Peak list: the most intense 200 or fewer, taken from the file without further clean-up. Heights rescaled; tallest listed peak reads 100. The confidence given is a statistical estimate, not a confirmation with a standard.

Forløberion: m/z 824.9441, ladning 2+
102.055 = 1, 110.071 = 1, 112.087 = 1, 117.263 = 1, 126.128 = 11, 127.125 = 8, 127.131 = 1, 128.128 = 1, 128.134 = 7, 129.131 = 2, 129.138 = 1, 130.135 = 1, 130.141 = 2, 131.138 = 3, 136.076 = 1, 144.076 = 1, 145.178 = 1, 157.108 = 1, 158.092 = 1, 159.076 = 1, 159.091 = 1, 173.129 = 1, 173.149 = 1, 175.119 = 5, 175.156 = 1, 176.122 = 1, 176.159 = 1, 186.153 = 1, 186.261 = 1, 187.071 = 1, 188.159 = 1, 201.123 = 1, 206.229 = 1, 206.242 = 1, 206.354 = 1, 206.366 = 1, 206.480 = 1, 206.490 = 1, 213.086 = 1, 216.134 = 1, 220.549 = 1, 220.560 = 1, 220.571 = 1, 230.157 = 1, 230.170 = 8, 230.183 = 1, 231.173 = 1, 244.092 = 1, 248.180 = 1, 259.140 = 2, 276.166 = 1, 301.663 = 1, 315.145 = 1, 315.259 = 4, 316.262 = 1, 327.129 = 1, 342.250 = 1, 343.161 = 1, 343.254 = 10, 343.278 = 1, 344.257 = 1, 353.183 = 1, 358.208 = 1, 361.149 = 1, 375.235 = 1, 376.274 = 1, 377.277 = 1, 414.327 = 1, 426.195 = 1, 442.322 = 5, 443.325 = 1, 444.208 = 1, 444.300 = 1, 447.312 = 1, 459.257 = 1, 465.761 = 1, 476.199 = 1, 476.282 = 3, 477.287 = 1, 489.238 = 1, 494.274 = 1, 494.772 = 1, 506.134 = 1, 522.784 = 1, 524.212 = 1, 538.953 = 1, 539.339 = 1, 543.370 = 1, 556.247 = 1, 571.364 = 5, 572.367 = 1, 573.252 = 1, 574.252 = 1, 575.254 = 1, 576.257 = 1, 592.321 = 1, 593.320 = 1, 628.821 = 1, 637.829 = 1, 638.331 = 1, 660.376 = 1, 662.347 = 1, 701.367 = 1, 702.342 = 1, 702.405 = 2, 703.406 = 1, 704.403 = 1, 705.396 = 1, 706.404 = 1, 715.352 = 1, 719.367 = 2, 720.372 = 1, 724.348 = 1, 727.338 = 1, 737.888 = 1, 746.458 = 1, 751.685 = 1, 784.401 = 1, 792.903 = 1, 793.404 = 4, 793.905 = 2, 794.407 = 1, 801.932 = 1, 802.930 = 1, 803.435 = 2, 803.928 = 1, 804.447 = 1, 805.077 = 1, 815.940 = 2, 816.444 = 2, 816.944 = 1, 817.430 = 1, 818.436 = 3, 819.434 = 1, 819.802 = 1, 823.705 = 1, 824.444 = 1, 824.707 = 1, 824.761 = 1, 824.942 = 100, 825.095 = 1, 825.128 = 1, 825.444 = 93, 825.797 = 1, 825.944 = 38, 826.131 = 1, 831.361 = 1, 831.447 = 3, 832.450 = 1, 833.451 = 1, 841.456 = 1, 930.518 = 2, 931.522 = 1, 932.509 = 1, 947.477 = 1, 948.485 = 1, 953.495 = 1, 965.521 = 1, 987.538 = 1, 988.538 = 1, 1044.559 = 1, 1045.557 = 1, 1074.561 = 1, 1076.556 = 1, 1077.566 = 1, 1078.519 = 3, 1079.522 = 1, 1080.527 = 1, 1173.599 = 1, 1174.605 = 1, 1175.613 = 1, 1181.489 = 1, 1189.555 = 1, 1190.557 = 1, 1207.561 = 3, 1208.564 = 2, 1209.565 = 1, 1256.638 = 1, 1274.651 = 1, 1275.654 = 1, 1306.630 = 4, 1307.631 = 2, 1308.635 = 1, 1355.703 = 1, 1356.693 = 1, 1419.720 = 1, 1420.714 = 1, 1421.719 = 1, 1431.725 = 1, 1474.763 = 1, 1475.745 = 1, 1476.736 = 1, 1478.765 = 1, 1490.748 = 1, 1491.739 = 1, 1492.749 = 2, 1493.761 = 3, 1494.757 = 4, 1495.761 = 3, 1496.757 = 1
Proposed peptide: [TMT6plex]-LVEMEVGGETVTR [very strong, 99%]
PTMs: a TMT 6/10/11-plex tag on the N-terminus | Molecular formula: C67[13C]4H122N17[15N]O24S | Explained intensity: 85% | Bond coverage: 12 of 12
Annotated peaks: y1 (175.119), y2 (276.166), y3 (375.235), y4 (476.282), y6 (662.347), y7 (719.367), y8 (818.436), y9 (947.477), y10 (1078.519), y11 (1207.561), y12 (1306.630), b1 (343.254), b2 (442.322), b3 (571.364), b4 (702.405), b5 (831.447), b6 (930.518), b7 (987.538), b8 (1044.559), b9 (1173.599), b10 (1274.651), b12 (1474.763), y1-H2O (157.108), y1-NH3 (158.092), y2-NH3 (259.140), y3-NH3 (358.208), y4-NH3 (459.257), y7-NH3 (702.342), y11-H2O (1189.555), b10-H2O (1256.638), b11-H2O (1355.703), a1 (315.259), a2 (414.327), a3 (543.370), parent-H2O^2+ (815.940), parent^2+ (824.942), int. GE-CO (159.076), int. TV-CO (173.129), int. GE (187.071), int. TV (201.123), int. GGE (244.092), int. EVGG (343.161), imm E (102.055), imm R-NH3 (112.087), tag ion (230.170), reporter ion (126.128), reporter ion (127.125), reporter ion (127.131), reporter ion (128.128), reporter ion (128.134), reporter ion (129.131), reporter ion (129.138), reporter ion (130.135), reporter ion (130.141), reporter ion (131.138), y1 iso1 (176.122), tag ion iso1 (231.173), a1 iso1 (316.262), b1 iso1 (344.257), b2 iso1 (443.325), y4 iso1 (477.287), b3 iso1 (572.367), b4 iso1 (703.406), b4 iso2 (704.403), y7 iso1 (720.372), parent-H2O^2+ iso1 (816.444), parent-H2O^2+ iso2 (816.944), y8 iso1 (819.434), parent^2+ iso1 (825.444), parent^2+ iso2 (825.944), b5 iso1 (832.450), b5 iso2 (833.451), b6 iso1 (931.522), y9 iso1 (948.485), b7 iso1 (988.538), b8 iso1 (1045.557), y10 iso1 (1079.522), y10 iso2 (1080.527), b9 iso1 (1174.605), b9 iso2 (1175.613), y11-H2O iso1 (1190.557), y11 iso1 (1208.564), y11 iso2 (1209.565), b10 iso1 (1275.654), y12 iso1 (1307.631), y12 iso2 (1308.635)

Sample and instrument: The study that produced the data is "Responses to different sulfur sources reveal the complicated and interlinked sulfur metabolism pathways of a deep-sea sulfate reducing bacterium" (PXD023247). Derived from Oceanidesulfovibrio marinus. Experimental condition: run type: fraction series; strain: CS1; material: cells. enzyme=trypsin. Mass spectrometer: Q Exactive Plus. Fragmentation method: HCD.